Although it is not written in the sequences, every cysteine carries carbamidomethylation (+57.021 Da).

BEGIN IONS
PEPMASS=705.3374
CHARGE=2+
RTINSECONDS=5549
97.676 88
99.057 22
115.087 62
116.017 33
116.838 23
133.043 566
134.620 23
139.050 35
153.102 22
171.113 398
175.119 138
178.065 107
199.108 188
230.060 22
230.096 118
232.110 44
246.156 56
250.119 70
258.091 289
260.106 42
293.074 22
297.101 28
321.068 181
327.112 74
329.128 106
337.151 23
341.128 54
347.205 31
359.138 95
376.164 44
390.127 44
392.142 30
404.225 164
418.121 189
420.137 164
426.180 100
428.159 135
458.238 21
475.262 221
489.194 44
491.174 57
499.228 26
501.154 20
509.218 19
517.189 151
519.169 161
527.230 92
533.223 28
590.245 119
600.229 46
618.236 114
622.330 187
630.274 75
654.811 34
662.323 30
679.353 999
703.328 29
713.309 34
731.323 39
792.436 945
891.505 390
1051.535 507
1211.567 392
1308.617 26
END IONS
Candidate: TPCCVLGFAGTAR
Reliability: 99%
Mods: only the fixed ones
Calculated mass: 1408.6591 Da
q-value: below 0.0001
Protein match: Uncharacterized protein (LtaPh_2409400, A0A640KIQ3)
Location: 115-127
Stretches of unproven order: none
Interpreted peaks: 175.119 -> y1, 246.156 -> y2, 347.205 -> y3, 404.225 -> y4, 475.262 -> y5, 622.330 -> y6, 679.353 -> y7, 792.436 -> y8, 891.505 -> y9, 1051.535 -> y10, 1211.567 -> y11, 1308.617 -> y12, 654.811 -> y12^2, 199.108 -> b2, 359.138 -> b3, 519.169 -> b4, 618.236 -> b5, 731.323 -> b6, 458.238 -> y5-NH3, 662.323 -> y7-NH3, 341.128 -> b3-H2O, 501.154 -> b4-H2O, 600.229 -> b5-H2O, 713.309 -> b6-H2O, 171.113 -> a2, 491.174 -> a4, 590.245 -> a5, 703.328 -> a6, 230.096 -> internal PC-CO, 232.110 -> internal CV-CO, 258.091 -> internal PC, 260.106 -> internal CV, 293.074 -> internal CC-CO, 321.068 -> internal CC, 418.121 -> internal PCC, 420.137 -> internal CCV, 517.189 -> internal PCCV, 533.223 -> internal CCVL, 630.274 -> internal PCCVL, 133.043 -> immonium C(cam)

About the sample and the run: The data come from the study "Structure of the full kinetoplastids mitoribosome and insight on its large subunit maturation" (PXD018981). Species listed for the study: Leishmania tarentolae and Trypanosoma cruzi cruzi. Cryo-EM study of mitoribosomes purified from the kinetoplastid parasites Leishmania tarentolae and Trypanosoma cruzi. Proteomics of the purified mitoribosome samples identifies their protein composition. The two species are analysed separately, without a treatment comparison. Digestion of the proteins employed trypsin. The fragmentation method was HCD, and the measurements were made on Q Exactive.